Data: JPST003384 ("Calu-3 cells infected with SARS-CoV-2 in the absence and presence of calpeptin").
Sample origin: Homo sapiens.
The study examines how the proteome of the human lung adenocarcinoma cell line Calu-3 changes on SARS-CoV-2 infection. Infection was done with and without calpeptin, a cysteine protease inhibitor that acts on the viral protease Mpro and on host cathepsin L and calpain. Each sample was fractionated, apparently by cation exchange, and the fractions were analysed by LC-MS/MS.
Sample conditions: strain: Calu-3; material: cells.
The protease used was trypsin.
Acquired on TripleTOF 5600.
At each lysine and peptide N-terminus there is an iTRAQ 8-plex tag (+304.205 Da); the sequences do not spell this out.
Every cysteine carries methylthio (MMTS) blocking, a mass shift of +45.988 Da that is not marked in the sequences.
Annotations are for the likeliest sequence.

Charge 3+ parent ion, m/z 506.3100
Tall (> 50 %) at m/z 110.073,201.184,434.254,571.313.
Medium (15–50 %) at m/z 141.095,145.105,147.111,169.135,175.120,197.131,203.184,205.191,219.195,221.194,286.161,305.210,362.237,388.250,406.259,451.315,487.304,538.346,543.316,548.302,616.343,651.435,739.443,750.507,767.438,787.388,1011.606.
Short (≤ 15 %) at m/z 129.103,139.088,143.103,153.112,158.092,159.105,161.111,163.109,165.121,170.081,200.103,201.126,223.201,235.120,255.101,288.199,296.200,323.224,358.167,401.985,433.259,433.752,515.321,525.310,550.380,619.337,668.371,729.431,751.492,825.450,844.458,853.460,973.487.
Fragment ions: 451.32 y_1 +K; 538.35 y_2 +S; 651.44 y_3 +I; 750.51 y_4 +V; 434.25 b_1 +E; 571.31 b_2 +H; 286.16 b_2^2; 668.37 b_3 +P; 767.44 b_4 +V; 433.75 b_5^2 +V; 406.26 a_1; 543.32 a_2; 739.44 a_4; 110.07 imm(H)
First choice: EHPVVISK (fairly high)
Formula: C55[13C]14H117N17[15N]2O18
Precursor error: -10.1 ppm
Bonds covered: 7 of 7
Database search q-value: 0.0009
Organism: Homo sapiens